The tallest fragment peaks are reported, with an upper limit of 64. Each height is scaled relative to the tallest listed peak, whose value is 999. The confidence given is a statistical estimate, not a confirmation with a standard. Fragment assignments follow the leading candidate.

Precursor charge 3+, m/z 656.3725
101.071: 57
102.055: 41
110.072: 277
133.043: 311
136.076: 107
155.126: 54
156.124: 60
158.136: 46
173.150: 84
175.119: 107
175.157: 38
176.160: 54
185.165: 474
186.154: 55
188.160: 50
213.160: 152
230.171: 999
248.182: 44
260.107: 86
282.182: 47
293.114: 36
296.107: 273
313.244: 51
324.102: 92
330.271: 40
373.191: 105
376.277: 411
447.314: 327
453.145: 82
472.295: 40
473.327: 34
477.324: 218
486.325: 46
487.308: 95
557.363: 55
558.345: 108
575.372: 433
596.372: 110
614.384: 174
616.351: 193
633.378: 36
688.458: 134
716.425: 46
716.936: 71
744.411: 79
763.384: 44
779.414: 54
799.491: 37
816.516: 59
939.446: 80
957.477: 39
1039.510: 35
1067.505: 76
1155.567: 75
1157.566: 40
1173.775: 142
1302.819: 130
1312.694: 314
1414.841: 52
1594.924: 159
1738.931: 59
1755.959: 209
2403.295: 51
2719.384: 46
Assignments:
376.28,y(1)
447.31,y(2)
575.37,y(3)
688.46,y(4)
816.52,y(5)
1173.78,y(6)
1302.82,y(7)
1594.92,y(9)
213.16,b(2)
373.19,b(3)
557.36,y(3)-H2O
558.35,y(3)-NH3
799.49,y(5)-NH3
1414.84,y(8)-NH3
185.17,a(2)
453.15,int C(cam)YE
616.35,int EEK(tmt)
744.41,int EEK(tmt)Q
779.41,int YEEK(tmt)
101.07,Imm-Q
102.06,Imm-E
133.04,Imm-C(cam)
136.08,Imm-Y
230.17,tag ion
Possible sequences:
1. IVC(cam)YEEK(tmt)QIQAK(tmt) (confident)
Molecular formula: C82[13C]8H149N19[15N]2O25S
Monoisotopic mass: 1966.0963 Da
Protein: Translation initiation factor IF-2, mitochondrial (MTIF2, P46199)
Observed mass: 1966.096 Da
Order not fixed by the main ion series: I1-V2, Y4-E5

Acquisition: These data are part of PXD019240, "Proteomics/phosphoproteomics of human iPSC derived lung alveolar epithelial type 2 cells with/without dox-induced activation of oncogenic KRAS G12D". The analysed material came from Homo sapiens. The sample: strain: iPSC line with NKX2-1 GFP and SFTPC tdTomato reporters; material: iPSC-derived alveolar epithelial type 2 cells; genotype: doxycycline-inducible KRAS G12D in AAVS1; extract: whole proteome; tmt mix: doxycycline vs vehicle. Digestion enzyme: trypsin. What were the spectra measured on? Q Exactive HF-X. Processing: isotope clusters collapsed and converted to charge 1; other peaks left as measured.